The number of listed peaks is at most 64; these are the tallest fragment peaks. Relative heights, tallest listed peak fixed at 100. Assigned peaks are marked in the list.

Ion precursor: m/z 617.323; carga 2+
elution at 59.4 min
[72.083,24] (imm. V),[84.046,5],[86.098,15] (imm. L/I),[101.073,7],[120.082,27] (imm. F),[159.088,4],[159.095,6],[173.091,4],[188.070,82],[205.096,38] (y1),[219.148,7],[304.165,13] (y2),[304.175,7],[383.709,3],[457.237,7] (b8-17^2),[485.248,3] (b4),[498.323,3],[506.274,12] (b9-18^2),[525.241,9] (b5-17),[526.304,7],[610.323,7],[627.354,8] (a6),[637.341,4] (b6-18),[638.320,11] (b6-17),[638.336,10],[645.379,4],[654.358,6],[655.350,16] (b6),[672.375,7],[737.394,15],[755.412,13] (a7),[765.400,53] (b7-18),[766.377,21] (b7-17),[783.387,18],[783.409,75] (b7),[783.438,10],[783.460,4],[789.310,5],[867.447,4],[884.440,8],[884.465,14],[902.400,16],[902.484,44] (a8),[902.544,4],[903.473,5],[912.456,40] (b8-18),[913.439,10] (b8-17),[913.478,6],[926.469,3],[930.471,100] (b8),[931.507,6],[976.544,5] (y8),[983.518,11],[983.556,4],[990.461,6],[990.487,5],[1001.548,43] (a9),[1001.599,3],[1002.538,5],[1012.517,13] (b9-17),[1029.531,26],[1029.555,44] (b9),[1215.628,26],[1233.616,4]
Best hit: QEARGLQFVW
Certainty: 99%
Chemical formula: C57H84N16O15
Bonds covered: 6 of 9
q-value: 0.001
From protein: Epididymis-specific alpha-mannosidase (MAN2B2, Q9Y2E5)
Position in protein: 185-194
Species: Homo sapiens
Observed mass: 1232.631 Da
Order taken from the database: Q1-E2, A3-R4, G5-L6

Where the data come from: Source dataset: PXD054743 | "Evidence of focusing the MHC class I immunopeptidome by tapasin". Sample: Homo sapiens. The sample: strain: LCL 721.220; material: B-lymphoblast cell line; genotype: HLA-B*44:05 W147A mutant with tapasin; extract: MHC class I immunoaffinity purified peptides, acid eluted; fraction: 1. The experiment did not involve protease digestion of the sample. The peptides were measured on TripleTOF 5600.